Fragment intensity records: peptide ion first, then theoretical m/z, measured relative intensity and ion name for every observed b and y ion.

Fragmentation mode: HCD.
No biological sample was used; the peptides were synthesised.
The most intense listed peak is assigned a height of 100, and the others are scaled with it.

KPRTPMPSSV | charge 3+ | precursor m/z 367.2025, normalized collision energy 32
(118.086 79) [y1]
(205.118 28) [y2]
(226.155 3) [b2]
(242.156 3) [b4^2+]
(290.682 12) [b5^2+]
(292.150 4) [y3]
(356.202 48) [b6^2+]
(382.256 3) [b3]
(404.729 23) [b7^2+]
(448.245 13) [b8^2+]
(483.304 3) [b4]
(486.253 3) [y9^2+]
(491.761 4) [b9^2+]
(580.357 5) [b5]
(711.397 100) [b6]
(895.482 3) [b8]

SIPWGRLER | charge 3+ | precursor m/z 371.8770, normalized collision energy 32
(175.119 64) [y1]
(201.123 11) [b2]
(298.176 2) [b3]
(304.162 4) [y2]
(315.688 20) [y5^2+]
(408.727 74) [y6^2+]
(417.246 7) [y3]
(457.254 100) [y7^2+]
(573.347 2) [y4]
(630.368 4) [y5]
(816.448 2) [y6]

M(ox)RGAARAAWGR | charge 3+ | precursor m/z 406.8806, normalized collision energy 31
(175.119 46) [y1]
(232.140 16) [y2]
(245.132 15) [y4^2+]
(330.174 6) [b6^2+]
(394.220 4) [y7^2+]
(401.211 18) [b8^2+]
(418.220 37) [y3]
(429.738 11) [y8^2+]
(432.202 3) [b4]
(458.249 100) [y9^2+]
(489.257 43) [y4]
(522.761 11) [b10^2+]
(560.294 43) [y5]

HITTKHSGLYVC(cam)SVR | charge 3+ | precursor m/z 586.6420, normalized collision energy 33
(175.119 66) [y1]
(251.150 99) [b2]
(352.198 17) [b3]
(359.703 16) [b6^2+]
(488.272 30) [b9^2+]
(521.250 37) [y4]
(569.804 17) [b10^2+]
(589.293 42) [y10^2+]
(620.318 43) [y5]
(653.340 19) [y11^2+]
(754.388 82) [y13^2+]
(783.382 58) [y6]
(810.930 29) [y14^2+]
(896.466 30) [y7]
(953.487 57) [y8]
(1040.519 100) [y9]
(1177.578 43) [y10]

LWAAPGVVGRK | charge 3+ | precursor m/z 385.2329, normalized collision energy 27
(147.113 1) [y1]
(180.621 1) [y3^2+]
(230.156 3) [y4^2+]
(279.690 1) [y5^2+]
(300.171 6) [b2]
(303.214 1) [y2]
(308.200 1) [y6^2+]
(356.727 100) [y7^2+]
(360.235 7) [y3]
(371.208 2) [b3]
(392.245 12) [y8^2+]
(427.764 12) [y9^2+]
(442.245 2) [b4]
(459.304 13) [y4]
(504.293 1) [b10^2+]
(520.804 5) [y10^2+]
(558.372 3) [y5]
(596.319 1) [b6]
(615.394 8) [y6]
(712.446 14) [y7]
(783.484 3) [y8]
(854.521 1) [y9]

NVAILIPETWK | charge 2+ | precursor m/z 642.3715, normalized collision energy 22
(147.113 2) [y1]
(214.119 95) [b2]
(285.156 100) [b3]
(330.671 1) [y5^2+]
(333.192 2) [y2]
(398.240 65) [b4]
(434.240 3) [y3]
(443.755 1) [y7^2+]
(500.297 2) [y8^2+]
(511.324 39) [b5]
(535.816 4) [y9^2+]
(563.282 1) [y4]
(585.350 1) [y10^2+]
(624.408 21) [b6]
(660.335 74) [y5]
(721.461 1) [b7]
(773.419 55) [y6]
(850.503 1) [b8]
(886.503 94) [y7]
(951.551 1) [b9]
(999.587 45) [y8]
(1070.625 90) [y9]
(1137.630 1) [b10]

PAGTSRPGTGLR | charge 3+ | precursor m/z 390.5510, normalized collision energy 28
(169.097 7) [b2]
(175.119 3) [y1]
(226.119 1) [b3]
(285.653 1) [b6^2+]
(300.677 1) [y6^2+]
(345.224 1) [y3]
(422.243 2) [y8^2+]
(441.725 1) [b10^2+]
(472.767 3) [y9^2+]
(501.278 64) [y10^2+]
(536.797 100) [y11^2+]
(600.346 5) [y6]

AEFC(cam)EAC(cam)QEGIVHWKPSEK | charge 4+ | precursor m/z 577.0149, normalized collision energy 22
(147.113 1) [y1]
(201.087 34) [b2]
(276.155 1) [y2]
(348.155 9) [b3]
(387.711 1) [y6^2+]
(394.221 1) [y10^3+]
(437.235 1) [y11^3+]
(456.240 4) [y7^2+]
(460.240 5) [y4]
(479.921 9) [y12^3+]
(505.775 7) [y8^2+]
(508.186 16) [b4]
(533.265 22) [y13^3+]
(556.944 13) [y14^3+]
(562.317 6) [y9^2+]
(590.827 100) [y10^2+]
(599.958 6) [y15^3+]
(637.229 27) [b5]
(648.291 2) [b16^3+]
(653.301 26) [y16^3+]
(655.349 75) [y11^2+]
(702.324 88) [y17^3+]
(708.266 31) [b6]
(719.378 59) [y12^2+]
(745.338 2) [y18^3+]
(774.414 3) [y6]
(799.393 23) [y13^2+]
(834.912 8) [y14^2+]
(868.296 8) [b7]
(899.433 10) [y15^2+]
(911.473 2) [y7]
(979.448 1) [y16^2+]
(996.355 4) [b8]

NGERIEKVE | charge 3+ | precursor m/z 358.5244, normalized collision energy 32
(148.060 100) [y1]
(247.129 57) [y2]
(375.224 45) [y3]
(387.229 47) [y6^2+]
(451.751 22) [y7^2+]
(480.261 17) [y8^2+]
(504.266 38) [y4]
(699.342 5) [b6]

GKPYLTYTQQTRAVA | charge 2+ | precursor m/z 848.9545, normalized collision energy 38
(186.124 24) [b2]
(283.176 4) [b3]
(416.262 8) [y4]
(446.240 2) [b4]
(517.309 12) [y5]
(645.368 13) [y6]
(756.396 5) [y13^2+]
(773.426 20) [y7]
(874.474 47) [y8]
(1037.537 61) [y9]
(1138.585 100) [y10]
(1251.669 64) [y11]
(1414.733 29) [y12]
(1511.785 33) [y13]

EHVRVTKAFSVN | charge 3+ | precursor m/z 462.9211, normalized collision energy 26
(133.061 100) [y1]
(232.129 6) [y2]
(261.643 1) [b4^2+]
(267.109 14) [b2]
(311.177 1) [b5^2+]
(361.701 1) [b6^2+]
(366.177 4) [b3]
(425.748 1) [b7^2+]
(433.243 1) [y8^2+]
(461.267 6) [b8^2+]
(511.293 5) [y9^2+]
(522.278 2) [b4]
(534.801 7) [b9^2+]
(560.827 21) [y10^2+]
(578.317 14) [b10^2+]
(621.347 3) [b5]
(627.851 17) [b11^2+]
(629.357 4) [y11^2+]
(665.362 1) [y6]
(722.394 7) [b6]
(766.409 1) [y7]
(850.489 2) [b7]
(921.526 2) [b8]
(1068.595 1) [b9]

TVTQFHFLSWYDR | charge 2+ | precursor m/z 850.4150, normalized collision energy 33
(175.119 59) [y1]
(201.123 69) [b2]
(290.146 9) [y2]
(302.171 15) [b3]
(430.230 13) [b4]
(453.209 12) [y3]
(562.270 29) [y8^2+]
(577.298 11) [b5]
(635.804 11) [y9^2+]
(639.289 19) [y4]
(699.833 5) [y10^2+]
(714.357 17) [b6]
(726.321 52) [y5]
(750.357 50) [y11^2+]
(799.891 4) [y12^2+]
(839.405 60) [y6]
(861.425 13) [b7]
(974.509 6) [b8]
(986.473 100) [y7]
(1061.542 2) [b9]
(1123.532 88) [y8]
(1247.621 1) [b10]
(1270.600 48) [y9]
(1398.659 11) [y10]
(1499.707 19) [y11]
(1525.711 2) [b12]

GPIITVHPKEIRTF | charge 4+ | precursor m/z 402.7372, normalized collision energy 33
(155.081 33) [b2]
(166.086 95) [y1]
(267.134 2) [y2]
(268.166 7) [b3]
(343.194 3) [y8^3+]
(397.232 4) [y6^2+]
(423.235 15) [y3]
(445.758 35) [y7^2+]
(514.288 44) [y8^2+]
(536.319 29) [y4]
(563.822 9) [y9^2+]
(614.346 57) [y10^2+]
(665.362 21) [y5]
(670.888 30) [y11^2+]
(671.404 21) [b12^2+]
(727.430 2) [y12^2+]
(793.457 14) [y6]
(890.509 100) [y7]
(1027.568 7) [y8]
(1126.637 1) [y9]